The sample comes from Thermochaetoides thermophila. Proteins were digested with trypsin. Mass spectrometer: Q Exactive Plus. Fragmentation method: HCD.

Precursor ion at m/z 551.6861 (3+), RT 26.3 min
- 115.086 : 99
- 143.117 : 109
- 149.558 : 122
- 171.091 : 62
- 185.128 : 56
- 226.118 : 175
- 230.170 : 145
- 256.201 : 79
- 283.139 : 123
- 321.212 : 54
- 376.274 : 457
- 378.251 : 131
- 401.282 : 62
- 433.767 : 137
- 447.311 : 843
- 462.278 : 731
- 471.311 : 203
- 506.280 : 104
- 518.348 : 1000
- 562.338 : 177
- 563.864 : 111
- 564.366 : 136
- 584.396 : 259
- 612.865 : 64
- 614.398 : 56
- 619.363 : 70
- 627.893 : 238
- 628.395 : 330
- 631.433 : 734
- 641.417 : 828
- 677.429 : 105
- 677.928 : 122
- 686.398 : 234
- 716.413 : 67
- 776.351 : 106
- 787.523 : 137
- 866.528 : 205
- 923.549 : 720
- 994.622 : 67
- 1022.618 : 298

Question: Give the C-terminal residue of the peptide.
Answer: Lysine, written K.

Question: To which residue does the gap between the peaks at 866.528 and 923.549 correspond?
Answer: Here the gap is 57.021, a match for glycine (G) with its residue mass of 57.021.

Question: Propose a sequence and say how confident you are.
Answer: [+229.1629]-LQLGPQGVLAAK[+229.1629]
Chance of being right: 99%

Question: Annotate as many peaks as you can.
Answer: 185.128 (int. LA), 226.118 (int. PQ), 230.170 (whole tag), 283.139 (int. GPQ), 376.274 (y1), 447.311 (y2), 471.311 (b2), 518.348 (y3), 584.396 (b3), 631.433 (y4), 641.417 (b4), 787.523 (y6), 866.528 (b6), 923.549 (b7), 994.622 (a8), 1022.618 (b8)

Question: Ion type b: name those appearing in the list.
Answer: b2, b3, b4, b6, b7 and b8.